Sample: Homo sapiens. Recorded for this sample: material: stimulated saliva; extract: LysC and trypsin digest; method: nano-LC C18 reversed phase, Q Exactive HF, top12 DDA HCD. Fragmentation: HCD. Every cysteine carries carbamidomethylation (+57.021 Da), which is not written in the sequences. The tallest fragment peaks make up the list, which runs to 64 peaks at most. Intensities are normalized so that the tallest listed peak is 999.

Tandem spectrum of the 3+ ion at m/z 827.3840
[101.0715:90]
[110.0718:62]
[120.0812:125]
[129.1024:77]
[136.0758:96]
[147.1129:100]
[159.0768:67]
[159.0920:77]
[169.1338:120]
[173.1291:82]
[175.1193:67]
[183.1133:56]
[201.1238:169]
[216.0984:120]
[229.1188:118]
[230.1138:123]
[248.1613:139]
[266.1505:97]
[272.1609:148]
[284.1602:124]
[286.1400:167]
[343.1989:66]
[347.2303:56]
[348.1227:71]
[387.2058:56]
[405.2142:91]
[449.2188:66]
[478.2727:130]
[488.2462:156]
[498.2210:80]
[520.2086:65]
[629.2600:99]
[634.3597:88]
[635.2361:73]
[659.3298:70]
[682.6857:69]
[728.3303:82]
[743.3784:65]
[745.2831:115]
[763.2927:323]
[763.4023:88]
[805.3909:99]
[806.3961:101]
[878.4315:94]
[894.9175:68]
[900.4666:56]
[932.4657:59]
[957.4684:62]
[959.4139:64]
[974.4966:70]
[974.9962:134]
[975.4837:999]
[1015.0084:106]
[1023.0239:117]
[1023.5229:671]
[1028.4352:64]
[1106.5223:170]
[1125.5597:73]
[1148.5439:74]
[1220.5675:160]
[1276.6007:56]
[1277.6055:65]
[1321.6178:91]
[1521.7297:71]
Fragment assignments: 975.4837 -> y9; 763.2927 -> b7; 1106.5223 -> y10; 201.1238 -> int. SL; 286.1400 -> int. EGV; 1220.5675 -> y11; 488.2462 -> y9++; 248.1613 -> y2; 478.2727 -> y4; 284.1602 -> int. PVS; 216.0984 -> int. TN; 745.2831 -> b7-H2O; 147.1129 -> y1; 629.2600 -> int. PDEGVM; 266.1505 -> int. PVS-H2O; 878.4315 -> y8; 1321.6178 -> y12; 101.0715 -> immonium Q; 763.4023 -> y7; 634.3597 -> y6; 173.1291 -> int. SL-CO; 498.2210 -> int. PDEGV; 129.1024 -> y1-H2O; 635.2361 -> b6; 1521.7297 -> y14; 348.1227 -> int. AM[+15.9949]E; 520.2086 -> b5; 1028.4352 -> b10-H2O; 959.4139 -> b9; 957.4684 -> y9-H2O; 347.2303 -> y3; 183.1133 -> int. SL-H2O; 387.2058 -> int. GVMV
Rank 1: TAM[+15.9949]EADQPVSLTNMPDEGVMVTK
Assignment confidence: secure, 99%
Mods: oxidation on M3 | Elemental formula: C102H170N26O39S3 | Monoisotopic mass: 2479.1281 Da | Error: +0.8 ppm | Intensity explained: 57% | Bond coverage: 15 of 22 | Taxon: Homo sapiens | Precursor neutral mass: 2479.130 Da | Stretches of unproven order: T1-A5, P8-V9, S10-L11, G18-V19